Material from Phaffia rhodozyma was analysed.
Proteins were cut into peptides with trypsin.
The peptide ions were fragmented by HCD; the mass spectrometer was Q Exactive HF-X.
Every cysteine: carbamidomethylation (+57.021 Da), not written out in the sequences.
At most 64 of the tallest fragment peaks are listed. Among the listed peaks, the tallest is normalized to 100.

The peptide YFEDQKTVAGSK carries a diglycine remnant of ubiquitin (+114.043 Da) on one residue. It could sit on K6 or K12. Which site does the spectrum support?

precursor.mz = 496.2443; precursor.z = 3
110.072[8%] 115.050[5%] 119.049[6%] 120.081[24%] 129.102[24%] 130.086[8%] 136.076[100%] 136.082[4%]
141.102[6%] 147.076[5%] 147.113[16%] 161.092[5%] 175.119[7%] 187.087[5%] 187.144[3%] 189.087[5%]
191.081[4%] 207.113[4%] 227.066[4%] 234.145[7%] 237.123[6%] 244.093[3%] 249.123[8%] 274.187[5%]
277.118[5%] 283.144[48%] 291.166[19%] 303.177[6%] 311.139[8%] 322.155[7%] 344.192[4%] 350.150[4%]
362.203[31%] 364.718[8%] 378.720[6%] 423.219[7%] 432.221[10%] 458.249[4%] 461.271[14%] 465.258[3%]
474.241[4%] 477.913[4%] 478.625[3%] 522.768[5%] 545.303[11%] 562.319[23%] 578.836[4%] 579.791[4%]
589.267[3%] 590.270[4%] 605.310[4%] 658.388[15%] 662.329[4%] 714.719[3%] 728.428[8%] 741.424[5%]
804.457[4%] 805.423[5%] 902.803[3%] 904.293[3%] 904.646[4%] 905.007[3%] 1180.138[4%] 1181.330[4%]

Position of the modification: K6. Written out: YFEDQK[+114.0429]TVAGSK. Fits K6, not K12: y(3) at 291.166, y(4) at 362.203 and y(6) at 562.319.

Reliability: 99%
Fragment assignments:
ion	m/z
y(1)	147.113
y(2)	234.145
y(3)	291.166
y(4)	362.203
y(5)	461.271
y(6)	562.319
y(7)	804.457
y(11)^2	662.329
b(2)	311.139
y(1)-H2O	129.102
y(1)-NH3	130.086
y(4)-H2O	344.192
y(8)-NH3^2	458.249
y(10)-H2O^2	579.791
b(9)-NH3^2	590.270
a(2)	283.144
int. DQ	244.093
int. FE-CO	249.123
int. FE	277.118
F immonium	120.081
Y immonium	136.076